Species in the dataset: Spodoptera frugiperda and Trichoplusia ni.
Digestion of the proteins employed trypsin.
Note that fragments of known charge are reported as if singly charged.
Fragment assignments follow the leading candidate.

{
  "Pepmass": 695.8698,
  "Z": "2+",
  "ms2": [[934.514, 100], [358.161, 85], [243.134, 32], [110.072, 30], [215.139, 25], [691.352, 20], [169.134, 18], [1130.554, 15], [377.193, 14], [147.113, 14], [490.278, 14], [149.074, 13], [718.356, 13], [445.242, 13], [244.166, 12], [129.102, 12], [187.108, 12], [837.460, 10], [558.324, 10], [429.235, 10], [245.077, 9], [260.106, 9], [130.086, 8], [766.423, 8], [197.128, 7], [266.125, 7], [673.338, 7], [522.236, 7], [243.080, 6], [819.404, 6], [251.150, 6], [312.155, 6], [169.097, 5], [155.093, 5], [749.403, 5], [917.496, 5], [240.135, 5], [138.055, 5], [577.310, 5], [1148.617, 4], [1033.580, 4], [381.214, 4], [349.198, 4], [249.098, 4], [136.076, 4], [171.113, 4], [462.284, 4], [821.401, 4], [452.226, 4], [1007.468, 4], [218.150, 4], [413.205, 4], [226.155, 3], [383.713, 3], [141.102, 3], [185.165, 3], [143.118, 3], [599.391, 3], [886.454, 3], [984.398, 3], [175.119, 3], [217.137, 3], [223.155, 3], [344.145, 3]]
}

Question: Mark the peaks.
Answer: 147.113 = y1 +K, 244.166 = y2 +P, 445.242 = y4 +SN, 558.324 = y5 +I, 766.423 = y7 +AH, 383.713 = y7^2, 837.460 = y8 +A, 934.514 = y9 +P, 1033.580 = y10 +V, 1148.617 = y11 +D, 243.134 = b2 +IE, 358.161 = b3 +D, 129.102 = y1-H2O, 130.086 = y1-NH3, 226.155 = y2-H2O, 749.403 = y7-NH3, 917.496 = y9-NH3, 1130.554 = b11-NH3, 215.139 = a2, 141.102 = internal PA-CO, 169.097 = internal PA, 169.134 = internal VP-CO, 197.128 = internal VP, 223.155 = internal HI-CO, 240.135 = internal PAA, 245.077 = internal ED, 251.150 = internal HI, 312.155 = internal DVP, 344.145 = internal EDV, 377.193 = internal PAAH, 452.226 = internal HISN, 490.278 = internal PAAHI, 577.310 = internal PAAHIS, 110.072 = H immonium

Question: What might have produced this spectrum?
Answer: IEDVPAAHISNPK
Confidence in the match: high

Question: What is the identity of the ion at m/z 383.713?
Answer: m/z 383.713 represents y7^2, namely the last 7 residues (AHISNPK), charge 2+.